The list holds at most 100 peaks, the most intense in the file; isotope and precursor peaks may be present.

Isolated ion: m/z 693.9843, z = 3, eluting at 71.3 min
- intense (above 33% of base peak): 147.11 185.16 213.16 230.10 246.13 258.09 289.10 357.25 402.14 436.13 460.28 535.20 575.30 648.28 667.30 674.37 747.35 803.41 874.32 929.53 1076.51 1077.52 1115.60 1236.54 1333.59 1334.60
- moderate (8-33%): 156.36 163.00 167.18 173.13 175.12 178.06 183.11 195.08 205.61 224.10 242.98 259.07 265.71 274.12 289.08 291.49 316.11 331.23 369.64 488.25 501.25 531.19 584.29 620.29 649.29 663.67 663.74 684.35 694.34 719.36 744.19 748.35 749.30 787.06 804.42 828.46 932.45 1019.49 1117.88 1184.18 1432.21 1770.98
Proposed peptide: VLC[Carbamidomethyl]QM[Oxidation]VPC[Carbamidomethyl]GSEEVDEAIK
Est. probability: 99%
Modifications: carbamidomethylation on C3, oxidation on M5 and carbamidomethylation on C8; Error: -0.6 ppm; Share of listed intensity explained: 51%; Backbone bonds with an ion: 14 of 17; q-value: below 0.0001; Organism: Dicentrarchus labrax
Fragment annotation: y1 at 147.11, a2 at 185.16, b2 at 213.16, int. DEA at 316.11, y3 at 331.23, int. PC[Carbamidomethyl]GS at 402.14, int. C[Carbamidomethyl]QM[Oxidation] at 436.13, y4 at 460.28, b4 at 501.25, int. PC[Carbamidomethyl]GSE at 531.19, int. C[Carbamidomethyl]QM[Oxidation]V at 535.20, y5 at 575.30, b5-64 at 584.29, a5 at 620.29, b5 at 648.28, b5+i at 649.29, y12^2 at 667.30, y6 at 674.37, a6 at 719.36, b6 at 747.35, y7 at 803.41, y7+i at 804.42, y8 at 932.45, y9 at 1019.49, y10 at 1076.51, y10+i at 1077.52, y11 at 1236.54, y12 at 1333.59, y12+i at 1334.60

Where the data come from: The sample under study is from Dicentrarchus labrax. Experimental condition: material: liver; time: 85 days of feeding. The digesting enzyme was trypsin. Data acquired on Q Exactive.